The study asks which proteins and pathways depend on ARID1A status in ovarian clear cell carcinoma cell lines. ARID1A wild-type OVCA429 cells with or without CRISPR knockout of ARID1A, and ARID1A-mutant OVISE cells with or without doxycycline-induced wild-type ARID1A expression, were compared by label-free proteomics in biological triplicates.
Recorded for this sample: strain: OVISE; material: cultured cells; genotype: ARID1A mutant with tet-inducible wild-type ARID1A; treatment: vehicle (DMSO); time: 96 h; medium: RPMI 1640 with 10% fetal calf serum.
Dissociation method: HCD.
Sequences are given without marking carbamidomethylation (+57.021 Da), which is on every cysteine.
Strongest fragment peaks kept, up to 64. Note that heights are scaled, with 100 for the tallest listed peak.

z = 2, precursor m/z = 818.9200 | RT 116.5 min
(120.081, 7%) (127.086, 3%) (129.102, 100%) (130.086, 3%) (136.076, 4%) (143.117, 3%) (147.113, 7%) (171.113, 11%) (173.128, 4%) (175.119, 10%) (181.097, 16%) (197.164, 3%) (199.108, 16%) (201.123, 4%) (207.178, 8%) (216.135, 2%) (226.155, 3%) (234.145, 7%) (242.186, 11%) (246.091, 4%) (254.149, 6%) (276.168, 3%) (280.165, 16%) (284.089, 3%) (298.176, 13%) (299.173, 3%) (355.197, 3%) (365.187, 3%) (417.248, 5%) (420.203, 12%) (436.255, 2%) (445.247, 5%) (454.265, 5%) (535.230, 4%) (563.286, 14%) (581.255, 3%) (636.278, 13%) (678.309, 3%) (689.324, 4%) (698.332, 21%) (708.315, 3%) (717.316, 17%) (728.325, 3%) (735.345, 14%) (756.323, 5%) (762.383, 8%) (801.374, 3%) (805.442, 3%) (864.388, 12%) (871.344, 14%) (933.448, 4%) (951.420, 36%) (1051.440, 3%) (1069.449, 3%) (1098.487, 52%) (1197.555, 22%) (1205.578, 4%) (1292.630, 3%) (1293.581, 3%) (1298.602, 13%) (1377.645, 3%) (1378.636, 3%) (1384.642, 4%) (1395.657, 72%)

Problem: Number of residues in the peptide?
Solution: 14 residues.

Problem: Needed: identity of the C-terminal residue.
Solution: Arginine, written R.

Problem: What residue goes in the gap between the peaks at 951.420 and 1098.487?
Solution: The gap amounts to 147.067; the matching residue is phenylalanine (F) at residue mass 147.068.

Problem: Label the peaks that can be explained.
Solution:
mz,ion
120.081,Imm-F
171.113,internal PT-CO
173.128,internal TV-CO
175.119,y1+
181.097,internal PT-H2O
199.108,internal PT
201.123,internal TV
226.155,internal KP
242.186,b2+
246.091,internal NM
280.165,internal PTV-H2O
298.176,internal PTV
420.203,y3+
445.247,internal PTVF
535.230,y4+
636.278,y5+
689.324,y12-H2O++
698.332,y12++
735.345,y6+
762.383,y13++
864.388,y7+
951.420,y8+
1098.487,y9+
1197.555,y10+
1298.602,y11+
1377.645,y12-H2O+
1378.636,y12-NH3+
1395.657,y12+

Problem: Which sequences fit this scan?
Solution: IKPTVFSEVTDNMR
Confidence: 0.99
Other possibilities: none found